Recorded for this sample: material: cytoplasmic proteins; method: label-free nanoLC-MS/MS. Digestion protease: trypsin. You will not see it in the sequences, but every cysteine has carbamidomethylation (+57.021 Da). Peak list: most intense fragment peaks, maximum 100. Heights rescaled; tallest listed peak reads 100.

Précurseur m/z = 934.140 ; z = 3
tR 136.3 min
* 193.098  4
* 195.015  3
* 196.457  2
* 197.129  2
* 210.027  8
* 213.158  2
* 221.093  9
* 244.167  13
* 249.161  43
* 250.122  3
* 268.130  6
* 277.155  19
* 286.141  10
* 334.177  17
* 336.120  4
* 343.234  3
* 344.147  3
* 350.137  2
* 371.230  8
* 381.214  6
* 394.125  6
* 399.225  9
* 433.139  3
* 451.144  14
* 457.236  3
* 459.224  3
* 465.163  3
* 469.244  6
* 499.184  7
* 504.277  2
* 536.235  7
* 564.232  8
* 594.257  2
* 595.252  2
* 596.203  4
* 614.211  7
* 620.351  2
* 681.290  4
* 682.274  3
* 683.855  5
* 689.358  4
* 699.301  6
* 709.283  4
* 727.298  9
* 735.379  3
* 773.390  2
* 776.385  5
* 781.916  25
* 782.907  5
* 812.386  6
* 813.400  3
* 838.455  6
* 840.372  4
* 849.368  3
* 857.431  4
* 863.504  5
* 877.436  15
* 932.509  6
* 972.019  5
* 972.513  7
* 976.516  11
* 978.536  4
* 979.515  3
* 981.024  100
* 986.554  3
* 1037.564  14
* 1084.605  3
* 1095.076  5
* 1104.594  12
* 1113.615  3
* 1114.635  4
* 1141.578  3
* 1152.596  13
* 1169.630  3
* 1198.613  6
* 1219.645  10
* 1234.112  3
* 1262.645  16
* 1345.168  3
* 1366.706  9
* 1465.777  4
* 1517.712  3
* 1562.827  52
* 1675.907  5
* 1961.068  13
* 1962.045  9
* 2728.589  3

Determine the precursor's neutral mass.
In daltons, 2799.398, from (m/z − 1.00728) × 3.

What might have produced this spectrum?
IYGYDDIPSTLPVFDKVTSGQLTDR [0.99]

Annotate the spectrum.
m/z 504.277: y4
m/z 689.358: y6
m/z 776.385: y7
m/z 877.436: y8
m/z 976.516: y9
m/z 1104.594: y10
m/z 1219.645: y11
m/z 1366.706: y12
m/z 683.855: y12^2+
m/z 1465.777: y13
m/z 1562.827: y14
m/z 781.916: y14^2+
m/z 1675.907: y15
m/z 838.455: y15^2+
m/z 932.509: y17^2+
m/z 1961.068: y18
m/z 981.024: y18^2+
m/z 1037.564: y19^2+
m/z 1095.076: y20^2+
m/z 1152.596: y21^2+
m/z 1234.112: y22^2+
m/z 1262.645: y23^2+
m/z 277.155: b2
m/z 334.177: b3
m/z 727.298: b6
m/z 840.372: b7
m/z 773.390: y14-17^2+
m/z 972.019: y18-18^2+
m/z 972.513: y18-17^2+
m/z 594.257: b5-18
m/z 709.283: b6-18
m/z 249.161: a2
m/z 699.301: a6
m/z 812.386: a7
m/z 193.098: int YG-28
m/z 197.129: int PV
m/z 221.093: int YG
m/z 268.130: int PST-18
m/z 286.141: int PST
m/z 336.120: int GYD
m/z 344.147: int DDI
m/z 394.125: int YDD
m/z 399.225: int IPST
m/z 451.144: int GYDD
m/z 459.224: int PVFD
m/z 499.184: int YGYD

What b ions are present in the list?
b2, b3, b6 and b7.